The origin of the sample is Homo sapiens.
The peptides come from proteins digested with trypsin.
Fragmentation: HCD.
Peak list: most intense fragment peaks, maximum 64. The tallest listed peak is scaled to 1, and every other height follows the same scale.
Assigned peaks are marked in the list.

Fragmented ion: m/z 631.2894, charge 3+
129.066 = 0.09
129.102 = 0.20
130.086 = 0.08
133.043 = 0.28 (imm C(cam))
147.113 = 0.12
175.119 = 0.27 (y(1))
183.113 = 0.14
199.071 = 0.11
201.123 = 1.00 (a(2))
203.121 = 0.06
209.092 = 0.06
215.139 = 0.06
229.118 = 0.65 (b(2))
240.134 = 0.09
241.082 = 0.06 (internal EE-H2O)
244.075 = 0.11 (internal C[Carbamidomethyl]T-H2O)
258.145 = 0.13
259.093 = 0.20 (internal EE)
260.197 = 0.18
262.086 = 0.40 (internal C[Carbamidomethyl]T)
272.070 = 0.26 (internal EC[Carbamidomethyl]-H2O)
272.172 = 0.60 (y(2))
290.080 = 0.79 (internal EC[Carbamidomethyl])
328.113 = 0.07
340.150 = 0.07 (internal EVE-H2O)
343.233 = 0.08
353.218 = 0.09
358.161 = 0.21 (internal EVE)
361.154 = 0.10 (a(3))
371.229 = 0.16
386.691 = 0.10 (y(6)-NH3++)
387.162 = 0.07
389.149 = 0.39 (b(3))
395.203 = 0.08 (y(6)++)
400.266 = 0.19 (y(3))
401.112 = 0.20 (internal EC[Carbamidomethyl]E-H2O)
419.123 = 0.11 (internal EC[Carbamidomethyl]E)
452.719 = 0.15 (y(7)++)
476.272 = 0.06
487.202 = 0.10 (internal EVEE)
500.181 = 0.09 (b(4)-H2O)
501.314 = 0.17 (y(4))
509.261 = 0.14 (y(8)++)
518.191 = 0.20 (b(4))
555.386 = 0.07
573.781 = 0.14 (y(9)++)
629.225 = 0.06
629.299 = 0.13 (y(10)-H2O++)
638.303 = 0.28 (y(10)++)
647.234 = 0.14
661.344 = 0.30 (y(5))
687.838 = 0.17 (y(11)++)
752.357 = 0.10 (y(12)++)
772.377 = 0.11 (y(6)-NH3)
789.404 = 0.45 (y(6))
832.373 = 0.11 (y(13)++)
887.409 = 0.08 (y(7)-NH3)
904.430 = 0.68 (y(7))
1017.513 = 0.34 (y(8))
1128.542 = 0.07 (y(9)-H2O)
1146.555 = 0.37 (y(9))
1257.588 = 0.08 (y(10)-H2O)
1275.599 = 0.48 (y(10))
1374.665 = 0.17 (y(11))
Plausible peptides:
1) VEC[Carbamidomethyl]EVEEIDQC[Carbamidomethyl]TKPR: 99%
Modified residues: carbamidomethylation on C3 and carbamidomethylation on C11 | Calculated monoisotopic mass: 1890.8452 Da | Precursor mass error: +0.6 ppm | Matched intensity: 84% | Backbone bonds with an ion: 13 of 14 | Organism: Homo sapiens | Residues the ladder does not order: V1-E2